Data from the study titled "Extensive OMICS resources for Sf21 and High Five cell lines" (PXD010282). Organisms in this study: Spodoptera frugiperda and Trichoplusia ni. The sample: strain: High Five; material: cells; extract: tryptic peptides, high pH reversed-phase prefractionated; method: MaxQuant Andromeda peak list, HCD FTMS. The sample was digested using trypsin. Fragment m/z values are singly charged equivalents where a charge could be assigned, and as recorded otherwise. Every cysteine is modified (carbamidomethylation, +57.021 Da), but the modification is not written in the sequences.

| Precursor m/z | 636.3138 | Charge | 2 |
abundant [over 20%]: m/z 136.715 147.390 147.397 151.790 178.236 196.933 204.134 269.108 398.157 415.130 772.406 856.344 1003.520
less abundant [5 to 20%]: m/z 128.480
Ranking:
1) MHEYSHALVGK, 0.90
PTMs: none | Elemental formula: C56H86N16O16S | Error: +0.2 ppm | Share of listed intensity explained: 47% | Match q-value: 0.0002 | Source protein: N(G),N(G)-dimethylarginine dimethylaminohydrolase 1 (LOC113500184, A0A7E5W7W9) | Location: 5-15 | Neutral mass: 1270.613 Da
Annotation:
- 204.134: y2
- 269.108: b2
- 398.157: b3
- 856.344: b7
- 1003.520: y9